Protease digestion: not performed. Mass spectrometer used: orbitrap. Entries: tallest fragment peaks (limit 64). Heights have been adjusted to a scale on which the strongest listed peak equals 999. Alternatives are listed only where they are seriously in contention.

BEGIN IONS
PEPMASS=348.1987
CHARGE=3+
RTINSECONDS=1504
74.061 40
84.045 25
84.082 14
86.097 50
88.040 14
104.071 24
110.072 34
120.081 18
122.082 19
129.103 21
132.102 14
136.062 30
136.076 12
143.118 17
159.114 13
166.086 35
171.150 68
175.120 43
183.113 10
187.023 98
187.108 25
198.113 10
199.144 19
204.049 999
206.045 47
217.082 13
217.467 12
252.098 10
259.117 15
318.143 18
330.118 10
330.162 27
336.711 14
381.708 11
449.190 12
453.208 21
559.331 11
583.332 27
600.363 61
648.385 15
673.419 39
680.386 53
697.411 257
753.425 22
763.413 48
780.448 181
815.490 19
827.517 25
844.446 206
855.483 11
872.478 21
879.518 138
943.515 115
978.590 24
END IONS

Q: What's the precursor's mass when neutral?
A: 1041.574 Da, i.e. (m/z − 1.00728) × 3.

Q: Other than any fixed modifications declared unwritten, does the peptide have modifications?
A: Yes, the peptide bears oxidation on M3.

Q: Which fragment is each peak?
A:
y1 175.120
y5 600.363
y6 697.411
y7 844.446
y8 943.515
b2 199.144
y5-NH3 583.332
y6-NH3 680.386
y7-CH4SO 780.448
y8-CH4SO 879.518
a2 171.150
T immonium 74.061

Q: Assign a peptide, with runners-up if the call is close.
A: VVM[Oxidation]PPTRAR - near certain

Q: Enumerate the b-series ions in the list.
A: b2.

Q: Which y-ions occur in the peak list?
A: y1, y5, y6, y7 and y8.